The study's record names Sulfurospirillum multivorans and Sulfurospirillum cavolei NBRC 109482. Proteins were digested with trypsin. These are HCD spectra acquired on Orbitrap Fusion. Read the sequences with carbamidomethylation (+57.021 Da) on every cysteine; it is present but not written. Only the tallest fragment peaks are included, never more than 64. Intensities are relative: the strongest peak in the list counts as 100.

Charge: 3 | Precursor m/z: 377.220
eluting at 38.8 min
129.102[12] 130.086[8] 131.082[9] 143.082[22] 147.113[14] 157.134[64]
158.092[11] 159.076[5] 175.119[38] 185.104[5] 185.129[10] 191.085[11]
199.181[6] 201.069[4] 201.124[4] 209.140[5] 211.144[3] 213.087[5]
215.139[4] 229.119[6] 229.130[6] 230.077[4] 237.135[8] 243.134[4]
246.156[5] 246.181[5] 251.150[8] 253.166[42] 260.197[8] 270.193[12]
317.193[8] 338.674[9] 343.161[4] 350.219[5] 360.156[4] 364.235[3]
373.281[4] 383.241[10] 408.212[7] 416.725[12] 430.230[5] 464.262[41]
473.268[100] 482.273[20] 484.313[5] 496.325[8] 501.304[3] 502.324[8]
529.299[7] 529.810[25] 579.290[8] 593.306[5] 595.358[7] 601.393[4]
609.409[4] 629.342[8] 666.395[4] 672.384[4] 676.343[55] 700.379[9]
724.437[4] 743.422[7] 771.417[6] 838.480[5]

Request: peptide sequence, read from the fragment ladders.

Precursor (3+) at m/z 377.220: neutral mass 1128.638 Da.

In the y series, reading runs from the C-terminus and begins at water plus a proton (19.018):
y1 175.119: +156.101 = R
y2 246.156: +71.037 = A
y3 317.193: +71.037 = A
y4 464.262: +147.069 = F
y5 579.290: +115.028 = D
y6 676.343: +97.053 = P
Remainder from the last y ion to MH+: 453.30 = residues left unassigned

The b ions, taken from the N-terminus, build up from a proton (1.007):
b2 185.129: +184.122 = possibly A + L/I (order not shown)
b? 666.395: +481.266 = residues left unassigned

From b 185.129, y 676.343 and the neutral mass: 269.18 = possibly L/I + R (order not shown)

Combined: [gap 184.122][gap 269.18]PDFAAR. These steps give only the mass of each gap.

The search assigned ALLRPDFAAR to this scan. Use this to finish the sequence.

184.122: AL, 184.121 by calculation
269.18: LR, 269.185 by calculation
The whole peptide comes to 1128.640 Da, against 1128.638 measured.

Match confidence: 99%
Ions assigned: y8 2+ 473.268; a2 157.134; y6 676.343; y4 464.262; y1 175.119; y9 2+ 529.810; internal AA 143.082; internal LRPD 482.273; internal LR 270.193; y7 2+ 416.725; y1-NH3 158.092; b2 185.129; y6 2+ 338.674; y5 579.290; y3 317.193; y7-NH3 2+ 408.212; y2-NH3 229.130; y2 246.156; internal PD 213.087; b6 666.395; internal PDF 360.156
Apparently also in the isolation window: ASMNDILHVK (3+, m/z 376.53): y1 147.113; b2 159.076; y2 246.181; y3 383.241; y4 496.325; y5 609.409; y6 724.437; y7 838.480